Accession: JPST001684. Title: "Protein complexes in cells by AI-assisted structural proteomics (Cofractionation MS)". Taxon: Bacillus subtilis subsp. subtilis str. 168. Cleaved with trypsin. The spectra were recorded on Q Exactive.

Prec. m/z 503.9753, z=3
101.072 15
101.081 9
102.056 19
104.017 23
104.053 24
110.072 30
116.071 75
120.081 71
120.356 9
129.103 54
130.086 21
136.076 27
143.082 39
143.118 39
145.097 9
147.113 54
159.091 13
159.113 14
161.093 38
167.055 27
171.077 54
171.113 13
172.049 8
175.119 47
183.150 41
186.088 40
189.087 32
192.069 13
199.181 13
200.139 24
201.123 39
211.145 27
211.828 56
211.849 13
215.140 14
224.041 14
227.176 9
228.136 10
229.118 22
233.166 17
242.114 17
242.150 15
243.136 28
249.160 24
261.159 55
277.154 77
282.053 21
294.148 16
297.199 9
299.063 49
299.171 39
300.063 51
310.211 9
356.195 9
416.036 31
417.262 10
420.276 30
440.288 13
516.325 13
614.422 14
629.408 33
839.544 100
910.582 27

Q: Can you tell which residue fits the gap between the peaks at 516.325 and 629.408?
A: The gap equals 113.083 and corresponds to leucine or isoleucine (L/I), which has a residue mass of 113.084.

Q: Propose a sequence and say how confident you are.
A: STANLLAPIIVNRK 99%

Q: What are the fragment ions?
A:
| m/z | ion |
|---|---|
| 129.10 | y1-H2O |
| 130.09 | y1-NH3 |
| 147.11 | y1 |
| 161.09 | a2 |
| 171.08 | b2-H2O |
| 189.09 | b2 |
| 242.11 | b3-H2O |
| 299.17 | int. ANL |
| 420.28 | y7++ |
| 440.29 | int. IIVN |
| 516.33 | y4 |
| 629.41 | y5 |
| 839.54 | y7 |
| 910.58 | y8 |

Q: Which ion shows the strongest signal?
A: m/z 839.544 is labelled y7, which refers to the last 7 residues (PIIVNRK), charge 1+.